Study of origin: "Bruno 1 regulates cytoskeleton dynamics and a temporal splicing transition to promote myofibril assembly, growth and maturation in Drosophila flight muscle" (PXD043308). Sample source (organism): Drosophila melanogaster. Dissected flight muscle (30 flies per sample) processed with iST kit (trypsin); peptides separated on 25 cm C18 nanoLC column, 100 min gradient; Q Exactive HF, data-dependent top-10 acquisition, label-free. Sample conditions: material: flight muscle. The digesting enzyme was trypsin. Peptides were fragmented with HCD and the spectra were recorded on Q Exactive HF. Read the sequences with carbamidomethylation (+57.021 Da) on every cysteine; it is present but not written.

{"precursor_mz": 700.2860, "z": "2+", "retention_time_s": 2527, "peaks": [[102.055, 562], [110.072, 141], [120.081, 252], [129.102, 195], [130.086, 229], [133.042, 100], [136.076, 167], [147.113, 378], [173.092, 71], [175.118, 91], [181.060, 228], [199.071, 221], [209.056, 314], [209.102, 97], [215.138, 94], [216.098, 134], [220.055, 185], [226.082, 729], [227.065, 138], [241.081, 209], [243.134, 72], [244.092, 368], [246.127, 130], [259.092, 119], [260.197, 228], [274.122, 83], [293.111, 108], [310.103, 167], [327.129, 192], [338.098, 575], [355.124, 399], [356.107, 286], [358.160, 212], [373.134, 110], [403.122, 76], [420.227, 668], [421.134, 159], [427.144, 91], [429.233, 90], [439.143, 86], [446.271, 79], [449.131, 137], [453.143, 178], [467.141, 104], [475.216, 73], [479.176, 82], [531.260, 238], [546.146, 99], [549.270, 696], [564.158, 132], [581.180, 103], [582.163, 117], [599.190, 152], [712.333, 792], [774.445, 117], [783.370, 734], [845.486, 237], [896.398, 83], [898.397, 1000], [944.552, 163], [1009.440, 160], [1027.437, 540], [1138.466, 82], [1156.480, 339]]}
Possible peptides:
* ENEEDAYECLK (confidence 99%)
Chemical formula: C57H86N14O25S | Theoretical neutral mass: 1398.5609 Da | Mass error: -2.5 ppm | Share of listed intensity explained: 67% | Bonds covered: 9 of 10 | Taxon: Drosophila melanogaster | Observed mass: 1398.557 Da
Fragment ions: 898.397: y(7), 712.333: y(5), 783.370: y(6), 226.082: b(2)-H2O, 549.270: y(4), 420.227: y(3), 102.055: a(1), 1027.437: y(8), 355.124: b(3)-H2O, 147.113: y(1), 244.092: b(2), 1156.480: y(9), 356.107: b(3)-NH3, 531.260: y(4)-H2O, 130.086: y(1)-NH3, 260.197: y(2), 241.081: int. EE-H2O, 129.102: y(1)-H2O, 453.143: int. YEC, 136.076: imm. Y, 599.190: b(5)-H2O, 227.065: b(2)-NH3, 216.098: a(2), 246.127: int. CL-CO, 259.092: int. EE, 373.134: b(3), 293.111: int. YE, 133.042: imm. C(cam), 274.122: int. CL, 479.176: int. EDAY, 1138.466: y(9)-H2O